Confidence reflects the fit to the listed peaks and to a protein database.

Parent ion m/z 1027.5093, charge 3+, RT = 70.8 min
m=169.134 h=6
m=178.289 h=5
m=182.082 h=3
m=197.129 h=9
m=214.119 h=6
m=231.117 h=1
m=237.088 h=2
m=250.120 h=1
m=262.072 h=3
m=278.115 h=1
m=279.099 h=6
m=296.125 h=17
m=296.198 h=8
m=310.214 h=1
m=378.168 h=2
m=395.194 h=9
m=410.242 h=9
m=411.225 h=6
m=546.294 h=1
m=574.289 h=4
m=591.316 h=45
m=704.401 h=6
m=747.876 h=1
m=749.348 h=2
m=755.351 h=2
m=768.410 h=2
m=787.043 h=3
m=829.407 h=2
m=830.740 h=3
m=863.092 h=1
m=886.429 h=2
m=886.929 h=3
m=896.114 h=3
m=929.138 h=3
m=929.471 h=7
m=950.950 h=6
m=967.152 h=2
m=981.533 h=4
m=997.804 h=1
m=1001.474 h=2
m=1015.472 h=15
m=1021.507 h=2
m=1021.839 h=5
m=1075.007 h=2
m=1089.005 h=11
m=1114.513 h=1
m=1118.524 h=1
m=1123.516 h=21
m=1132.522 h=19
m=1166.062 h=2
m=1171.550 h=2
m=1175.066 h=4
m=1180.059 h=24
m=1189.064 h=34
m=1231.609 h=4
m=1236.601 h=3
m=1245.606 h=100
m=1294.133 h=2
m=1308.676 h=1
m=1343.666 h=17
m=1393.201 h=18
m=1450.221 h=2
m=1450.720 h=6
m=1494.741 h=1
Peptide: VMVTSHLGRPTEGEYNEEFSLLPVVNY (very high)
Molecular formula: C138H210N34O44S; Monoisotopic mass: 3079.4961 Da; Matched intensity: 86%; Bond coverage: 17 of 26; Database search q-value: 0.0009; From protein: Phosphoglycerate kinase (pgk, Q8XD03); Organism: Escherichia coli; Termini: one end was not made by the enzyme; Residues the ladder does not order: V1-M2, V3-L7, G8-R9, P10-E12, G13-E14
Fragment annotation:
m=169.134 h=6 int(PV-CO)
m=178.289 h=5 none
m=182.082 h=3 y1+
m=197.129 h=9 int(PV)
m=214.119 h=6 int(VN)
m=231.117 h=1 b2+
m=237.088 h=2 none
m=250.120 h=1 none
m=262.072 h=3 none
m=278.115 h=1 y2-H2O+
m=279.099 h=6 y2-NH3+
m=296.125 h=17 y2+
m=296.198 h=8 int(PVV)
m=310.214 h=1 int(LPV)
m=378.168 h=2 y3-NH3+
m=395.194 h=9 y3+
m=410.242 h=9 int(PVVN)
m=411.225 h=6 none
m=546.294 h=1 none
m=574.289 h=4 y5-NH3+
m=591.316 h=45 y5+
m=704.401 h=6 y6+
m=747.876 h=1 b14++
m=749.348 h=2 none
m=755.351 h=2 none
m=768.410 h=2 b7+
m=787.043 h=3 none
m=829.407 h=2 b15++
m=830.740 h=3 none
m=863.092 h=1 none
m=886.429 h=2 b16++
m=886.929 h=3 b16++ isotope
m=896.114 h=3 none
m=929.138 h=3 none
m=929.471 h=7 none
m=950.950 h=6 b17++
m=967.152 h=2 none
m=981.533 h=4 b9+
m=997.804 h=1 none
m=1001.474 h=2 none
m=1015.472 h=15 b18++
m=1021.507 h=2 parent-H2O+++
m=1021.839 h=5 parent-NH3+++
m=1075.007 h=2 none
m=1089.005 h=11 b19++
m=1114.513 h=1 none
m=1118.524 h=1 none
m=1123.516 h=21 b20-H2O++
m=1132.522 h=19 b20++
m=1166.062 h=2 none
m=1171.550 h=2 none
m=1175.066 h=4 none
m=1180.059 h=24 b21-H2O++
m=1189.064 h=34 b21++
m=1231.609 h=4 none
m=1236.601 h=3 b22-H2O++
m=1245.606 h=100 b22++
m=1294.133 h=2 b23++
m=1308.676 h=1 b12+
m=1343.666 h=17 b24++
m=1393.201 h=18 b25++
m=1450.221 h=2 b26++
m=1450.720 h=6 none
m=1494.741 h=1 b14+

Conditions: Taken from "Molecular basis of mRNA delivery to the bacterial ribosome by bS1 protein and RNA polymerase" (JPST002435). Species sampled: Escherichia coli. Recorded for this sample: fraction: peptide SEC fraction 7. The digest was prepared with trypsin. The measurements used Orbitrap Fusion Lumos as the mass spectrometer and HCD for fragmentation.